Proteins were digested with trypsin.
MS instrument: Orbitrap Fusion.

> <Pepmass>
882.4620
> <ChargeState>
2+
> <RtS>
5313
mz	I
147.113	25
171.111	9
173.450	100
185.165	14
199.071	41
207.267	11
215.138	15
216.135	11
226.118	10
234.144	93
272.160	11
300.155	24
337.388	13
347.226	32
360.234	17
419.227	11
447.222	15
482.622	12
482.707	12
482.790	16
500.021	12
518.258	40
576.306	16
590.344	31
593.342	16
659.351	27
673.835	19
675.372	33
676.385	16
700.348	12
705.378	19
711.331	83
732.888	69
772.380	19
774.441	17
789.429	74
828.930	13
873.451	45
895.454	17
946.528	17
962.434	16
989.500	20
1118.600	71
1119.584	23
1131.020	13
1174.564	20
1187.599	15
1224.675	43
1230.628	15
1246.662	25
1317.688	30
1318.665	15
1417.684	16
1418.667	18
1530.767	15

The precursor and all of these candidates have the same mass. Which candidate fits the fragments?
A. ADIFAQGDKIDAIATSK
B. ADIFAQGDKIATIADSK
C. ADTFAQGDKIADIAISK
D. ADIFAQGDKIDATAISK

Answer: D

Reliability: 0.99
Fragment ions:
y2 234.14
y15^2+ 789.43
y11 1118.60
y14^2+ 732.89
precursor-H2O^2+ 873.45
b5 518.26
y3 347.23
y6 590.34
y13 1317.69
y13^2+ 659.35
y12 1246.66
y1 147.11
b3 300.16
b11 1174.56
b13^2+ 673.84
y7 705.38
b14 1417.68
b4 447.22
b15 1530.77
b14-H2O^2+ 700.35
y2-H2O 216.14
a4 419.23
a3 272.16